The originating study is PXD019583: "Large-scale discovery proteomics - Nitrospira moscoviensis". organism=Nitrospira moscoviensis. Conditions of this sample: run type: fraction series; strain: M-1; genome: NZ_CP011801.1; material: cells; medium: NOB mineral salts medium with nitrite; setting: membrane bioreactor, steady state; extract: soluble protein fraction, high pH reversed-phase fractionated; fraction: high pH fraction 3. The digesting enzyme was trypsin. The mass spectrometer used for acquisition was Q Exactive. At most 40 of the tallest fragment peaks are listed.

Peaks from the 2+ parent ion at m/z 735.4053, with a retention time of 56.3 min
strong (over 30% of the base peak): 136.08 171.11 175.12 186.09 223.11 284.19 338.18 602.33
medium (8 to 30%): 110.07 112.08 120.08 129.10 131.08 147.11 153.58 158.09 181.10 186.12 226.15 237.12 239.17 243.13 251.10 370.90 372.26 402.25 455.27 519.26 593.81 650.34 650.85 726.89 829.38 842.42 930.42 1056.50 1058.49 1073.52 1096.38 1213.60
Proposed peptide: VALLNEIDAEARR
How sure: firm, 99%
Mods: none
Elemental formula: C62H108N20O21
Error: -2.5 ppm
Backbone bonds with an ion: 6 of 12
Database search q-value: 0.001
Taxon: Nitrospira moscoviensis
Observed mass: 1468.796 Da
Residues whose order the peaks leave open: V1-A2, N5-D8, A9-E10, A11-R12
Peak identities:
158.09	y1-NH3
171.11	b2
175.12	y1
284.19	b3
402.25	y3
593.81	y10^2
602.33	y5
650.34	y11^2
726.89	precursor-NH3^2
1056.50	y9-NH3
1073.52	y9